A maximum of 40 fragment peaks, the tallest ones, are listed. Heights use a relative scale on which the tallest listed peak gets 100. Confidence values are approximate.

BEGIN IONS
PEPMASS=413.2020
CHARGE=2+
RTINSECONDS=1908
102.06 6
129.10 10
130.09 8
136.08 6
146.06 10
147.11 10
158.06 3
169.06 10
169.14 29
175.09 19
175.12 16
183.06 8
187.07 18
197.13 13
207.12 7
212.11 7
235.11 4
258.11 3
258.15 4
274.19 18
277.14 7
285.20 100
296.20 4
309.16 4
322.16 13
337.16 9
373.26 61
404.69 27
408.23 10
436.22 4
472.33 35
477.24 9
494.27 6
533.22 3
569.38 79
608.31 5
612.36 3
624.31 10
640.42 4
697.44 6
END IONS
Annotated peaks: 147.11 y1 | 130.09 y1-NH3
Rank 1: MLMDTSK
Posterior probability: 60%
Alternative assignments: anything else [40%]

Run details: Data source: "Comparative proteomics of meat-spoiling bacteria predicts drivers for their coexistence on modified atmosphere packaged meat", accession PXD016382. Experimental condition: material: bacterial cells; medium: meat simulation medium; time: exponential growth phase. Cleavage enzyme: trypsin. Instrument and fragmentation method: Q Exactive HF-X, HCD.